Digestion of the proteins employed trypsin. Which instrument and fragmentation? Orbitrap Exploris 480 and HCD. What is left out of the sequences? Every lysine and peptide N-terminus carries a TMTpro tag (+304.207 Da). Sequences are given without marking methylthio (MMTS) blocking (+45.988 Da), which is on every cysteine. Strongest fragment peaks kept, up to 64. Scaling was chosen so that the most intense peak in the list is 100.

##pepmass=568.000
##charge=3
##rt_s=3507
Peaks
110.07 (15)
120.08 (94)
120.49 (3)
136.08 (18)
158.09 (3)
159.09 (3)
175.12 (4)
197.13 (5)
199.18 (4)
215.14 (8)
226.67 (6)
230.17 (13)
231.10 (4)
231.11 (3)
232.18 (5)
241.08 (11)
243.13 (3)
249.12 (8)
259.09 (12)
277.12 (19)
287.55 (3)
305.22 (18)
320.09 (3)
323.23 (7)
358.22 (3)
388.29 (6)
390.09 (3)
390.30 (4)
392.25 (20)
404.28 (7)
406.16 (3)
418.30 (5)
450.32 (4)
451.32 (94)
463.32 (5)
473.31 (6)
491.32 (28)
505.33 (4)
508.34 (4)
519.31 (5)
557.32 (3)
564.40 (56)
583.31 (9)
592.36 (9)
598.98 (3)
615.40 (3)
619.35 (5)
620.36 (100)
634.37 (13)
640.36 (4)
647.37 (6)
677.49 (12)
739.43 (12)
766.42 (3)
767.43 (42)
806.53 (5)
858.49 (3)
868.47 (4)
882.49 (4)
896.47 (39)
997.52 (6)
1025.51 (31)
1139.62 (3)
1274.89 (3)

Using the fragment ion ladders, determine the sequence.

The precursor ion at m/z 568.000 carries charge 3+, so its neutral mass is 1700.978 Da.

y-ion series, C-terminus onward, starting at 19.018 (water plus a proton):
y1 451.32: +432.30 = K(+304.21)
y2 564.40: +113.08 = L/I
y3 677.49: +113.09 = L/I
y4 806.53: +129.04 = E
Step from the final y ion to the whole peptide (MH+): 895.46 = a gap, not read here

b series, reading in from the N-terminus, initial value a proton (1.007):
b1 392.25: +391.24 = S with the terminal +304.21
b2 491.32: +99.07 = V
b3 620.36: +129.04 = E
b4 767.43: +147.07 = F
b5 896.47: +129.04 = E
b6 1025.51: +129.04 = E
How far from the last b ion to MH+ minus water? 658.46 = a gap, not read here

The peptide assignment is SVEFEELLK, for which the calculated mass is 1700.985 Da. Note that the steps do not separate L from I.

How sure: firm, 99%
Peak annotations:
120.08: F immonium
215.14: EL-CO internal
231.10: EE-CO internal
241.08: EE-H2O internal
243.13: EL internal
249.12: EF-CO internal
259.09: EE internal
277.12: EF internal
305.22: cleaved tag
392.25: b1
406.16: EFE internal
451.32: y1
463.32: a2
473.31: b2-H2O
491.32: b2
564.40: y2
592.36: a3
620.36: b3
647.37: y8-NH3^2+
677.49: y3
739.43: a4
767.43: b4
806.53: y4
868.47: a5
896.47: b5
997.52: a6
1025.51: b6